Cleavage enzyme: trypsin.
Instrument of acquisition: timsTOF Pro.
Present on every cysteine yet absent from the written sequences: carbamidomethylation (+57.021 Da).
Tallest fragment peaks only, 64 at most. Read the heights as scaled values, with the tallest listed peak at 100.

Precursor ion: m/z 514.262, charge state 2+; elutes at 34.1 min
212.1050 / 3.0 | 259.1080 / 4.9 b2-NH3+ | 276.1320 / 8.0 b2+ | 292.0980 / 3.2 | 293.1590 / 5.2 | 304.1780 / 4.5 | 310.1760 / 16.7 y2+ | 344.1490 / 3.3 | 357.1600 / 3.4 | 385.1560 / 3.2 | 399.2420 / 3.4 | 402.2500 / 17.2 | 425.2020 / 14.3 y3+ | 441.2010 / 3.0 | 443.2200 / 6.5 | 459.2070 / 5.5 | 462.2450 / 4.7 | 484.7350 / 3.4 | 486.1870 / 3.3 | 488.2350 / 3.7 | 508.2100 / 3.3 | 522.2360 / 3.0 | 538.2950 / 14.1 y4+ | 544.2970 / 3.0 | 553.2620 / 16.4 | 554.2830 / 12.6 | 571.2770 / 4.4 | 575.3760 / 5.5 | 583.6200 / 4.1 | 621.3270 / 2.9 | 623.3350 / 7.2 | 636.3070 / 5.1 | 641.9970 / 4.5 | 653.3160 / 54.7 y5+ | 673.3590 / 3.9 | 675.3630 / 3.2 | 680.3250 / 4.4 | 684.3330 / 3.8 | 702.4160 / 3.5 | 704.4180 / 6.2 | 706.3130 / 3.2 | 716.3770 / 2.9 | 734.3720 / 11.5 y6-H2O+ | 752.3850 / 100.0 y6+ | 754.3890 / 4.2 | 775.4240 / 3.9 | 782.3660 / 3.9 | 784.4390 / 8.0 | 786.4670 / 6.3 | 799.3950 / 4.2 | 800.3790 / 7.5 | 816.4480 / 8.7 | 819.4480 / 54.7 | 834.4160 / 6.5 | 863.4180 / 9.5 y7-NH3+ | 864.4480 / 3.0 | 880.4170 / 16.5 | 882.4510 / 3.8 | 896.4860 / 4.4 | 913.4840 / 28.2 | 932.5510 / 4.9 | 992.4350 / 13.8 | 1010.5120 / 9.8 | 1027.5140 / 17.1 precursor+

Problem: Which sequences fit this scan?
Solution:
#1 FQVDLDYK, firm

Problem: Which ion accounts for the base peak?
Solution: At m/z 752.3850 the ion is y6+, which denotes the last 6 residues (VDLDYK), charge 1+.